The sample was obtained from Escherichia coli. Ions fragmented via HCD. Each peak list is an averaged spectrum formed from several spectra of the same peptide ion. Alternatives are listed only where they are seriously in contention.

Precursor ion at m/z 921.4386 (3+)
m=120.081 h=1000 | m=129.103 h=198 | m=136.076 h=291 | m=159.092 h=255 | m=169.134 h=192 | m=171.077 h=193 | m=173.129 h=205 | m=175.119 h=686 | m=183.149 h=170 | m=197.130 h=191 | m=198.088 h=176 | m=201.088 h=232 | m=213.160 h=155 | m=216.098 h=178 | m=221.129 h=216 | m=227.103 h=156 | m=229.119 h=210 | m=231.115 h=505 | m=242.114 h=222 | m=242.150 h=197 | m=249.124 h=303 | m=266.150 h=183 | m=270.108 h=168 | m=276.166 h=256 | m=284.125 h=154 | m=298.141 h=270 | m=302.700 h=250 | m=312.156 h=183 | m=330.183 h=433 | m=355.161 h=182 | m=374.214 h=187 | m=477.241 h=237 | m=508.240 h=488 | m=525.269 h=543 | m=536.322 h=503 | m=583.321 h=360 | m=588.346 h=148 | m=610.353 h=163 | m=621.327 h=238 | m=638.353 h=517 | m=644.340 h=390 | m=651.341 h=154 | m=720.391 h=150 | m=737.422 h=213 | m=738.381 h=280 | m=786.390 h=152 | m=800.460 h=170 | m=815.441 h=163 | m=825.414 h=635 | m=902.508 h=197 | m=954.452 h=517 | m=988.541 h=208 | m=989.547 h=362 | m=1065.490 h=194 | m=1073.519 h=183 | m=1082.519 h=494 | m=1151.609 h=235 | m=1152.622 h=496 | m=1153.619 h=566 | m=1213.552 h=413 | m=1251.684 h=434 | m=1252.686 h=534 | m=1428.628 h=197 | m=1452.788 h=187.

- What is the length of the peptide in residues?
  Peptide length = 24 residues.

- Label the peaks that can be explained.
  - 120.081: imm. F
- 175.119: y_1
- 221.129: a_2
- 231.115: b_2-H2O
- 249.124: b_2
- 276.166: y_2
- 330.183: b_3-H2O
- 477.241: b_4
- 536.322: y_4
- 651.341: y_5
- 738.381: y_6
- 825.414: y_7
- 954.452: y_8
- 1065.490: y_9-NH3
- 1073.519: b_10-NH3
- 1082.519: y_9
- 1213.552: y_10
- 1428.628: y_12

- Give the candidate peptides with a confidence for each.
  FTVEPSVTQTLMNTMQESSDFLTR (secure)

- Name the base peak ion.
  m/z 120.081 is due to imm. F, that is, the immonium ion of phenylalanine.